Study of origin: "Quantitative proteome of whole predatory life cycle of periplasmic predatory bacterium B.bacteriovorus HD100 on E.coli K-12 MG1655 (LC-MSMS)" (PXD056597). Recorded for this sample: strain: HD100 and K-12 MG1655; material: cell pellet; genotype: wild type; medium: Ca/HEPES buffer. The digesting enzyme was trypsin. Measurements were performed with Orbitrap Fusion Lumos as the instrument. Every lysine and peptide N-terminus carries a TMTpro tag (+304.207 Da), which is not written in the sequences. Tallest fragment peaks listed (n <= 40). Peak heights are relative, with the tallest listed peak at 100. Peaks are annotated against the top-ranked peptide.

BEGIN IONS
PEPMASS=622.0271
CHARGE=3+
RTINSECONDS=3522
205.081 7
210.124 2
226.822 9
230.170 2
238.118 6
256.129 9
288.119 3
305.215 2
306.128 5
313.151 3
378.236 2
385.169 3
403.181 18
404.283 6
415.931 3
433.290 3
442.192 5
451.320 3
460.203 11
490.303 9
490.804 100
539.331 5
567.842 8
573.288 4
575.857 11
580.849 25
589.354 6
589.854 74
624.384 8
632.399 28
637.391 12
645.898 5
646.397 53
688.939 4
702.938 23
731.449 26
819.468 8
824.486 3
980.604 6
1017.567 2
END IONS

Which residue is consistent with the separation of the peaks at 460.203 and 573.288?
Observed difference: 113.085. Matching residue: leucine or isoleucine (L/I). Residue mass: 113.084.

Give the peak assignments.
y(2) +GE = 205.081, y(3) +T = 306.128, y(4) +P = 403.181, y(5) +G = 460.203, y(6) +L = 573.288, b(2)^2 +KQ = 433.290, b(3) +D = 980.604, b(3)^2 = 490.804, b(4)^2 +P = 539.331, b(5)^2 +T = 589.854, b(6)^2 +I = 646.397, b(7)^2 +L = 702.938, b(8)^2 +G = 731.449, y(3)-H2O = 288.119, y(4)-H2O = 385.169, y(5)-H2O = 442.192, b(5)-H2O^2 = 580.849, b(6)-H2O^2 = 637.391, internal GPT-H2O = 238.118, internal GPT = 256.129, internal GPTG = 313.151, cleaved tag = 305.215

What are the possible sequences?
1. KQDPTILGPTGE	confident

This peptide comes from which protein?
Uncharacterized protein (Bd0641, Q6MQ44), residues 415 to 426.

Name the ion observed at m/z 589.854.
Peak at m/z 589.854, assigned b(5)^2: the first 5 residues (KQDPT), charge 2+.

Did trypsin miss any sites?
The missed-cleavage count is 1, with no cut after K1.